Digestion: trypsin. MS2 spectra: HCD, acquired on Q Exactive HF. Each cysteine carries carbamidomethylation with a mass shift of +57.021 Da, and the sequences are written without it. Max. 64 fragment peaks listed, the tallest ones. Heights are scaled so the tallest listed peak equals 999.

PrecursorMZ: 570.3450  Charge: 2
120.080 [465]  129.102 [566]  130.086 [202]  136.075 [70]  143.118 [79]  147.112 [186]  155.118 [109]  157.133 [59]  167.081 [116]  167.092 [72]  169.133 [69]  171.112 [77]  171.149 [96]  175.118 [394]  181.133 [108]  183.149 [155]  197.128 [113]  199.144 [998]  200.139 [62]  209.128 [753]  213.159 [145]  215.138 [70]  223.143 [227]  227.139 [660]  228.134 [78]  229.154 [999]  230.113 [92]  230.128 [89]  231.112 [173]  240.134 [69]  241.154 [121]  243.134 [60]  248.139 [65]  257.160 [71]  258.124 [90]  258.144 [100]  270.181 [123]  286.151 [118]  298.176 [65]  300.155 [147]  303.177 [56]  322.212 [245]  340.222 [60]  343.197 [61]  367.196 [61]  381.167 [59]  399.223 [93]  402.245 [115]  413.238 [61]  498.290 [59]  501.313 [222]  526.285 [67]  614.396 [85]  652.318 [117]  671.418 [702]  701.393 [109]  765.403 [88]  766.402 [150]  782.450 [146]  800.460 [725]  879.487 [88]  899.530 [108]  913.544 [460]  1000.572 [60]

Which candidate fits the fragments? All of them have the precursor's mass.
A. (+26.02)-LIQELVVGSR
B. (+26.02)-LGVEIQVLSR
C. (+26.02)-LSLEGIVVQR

Candidate C, (+26.02)-LSLEGIVVQR. Count of matched b and y ions: 2 for A, 3 for B and 12 for C.

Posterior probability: 85%
Fragment matches: 143.118 is internal GI-28; 171.112 is internal GI; 175.118 is y1; 199.144 is a2; 200.139 is internal VQ-28; 209.128 is b2-18; 213.159 is internal IV; 215.138 is internal LE-28; 227.139 is b2; 228.134 is internal VQ; 243.134 is internal LE; 270.181 is internal GIV; 286.151 is y2-17; 300.155 is internal LEG; 303.177 is y2; 322.212 is b3-18; 340.222 is b3; 399.223 is internal EGIV; 402.245 is y3; 413.238 is internal LEGI; 498.290 is a5; 501.313 is y4; 526.285 is b5; 614.396 is y5; 671.418 is y6; 782.450 is y7-18; 800.460 is y7; 913.544 is y8; 1000.572 is y9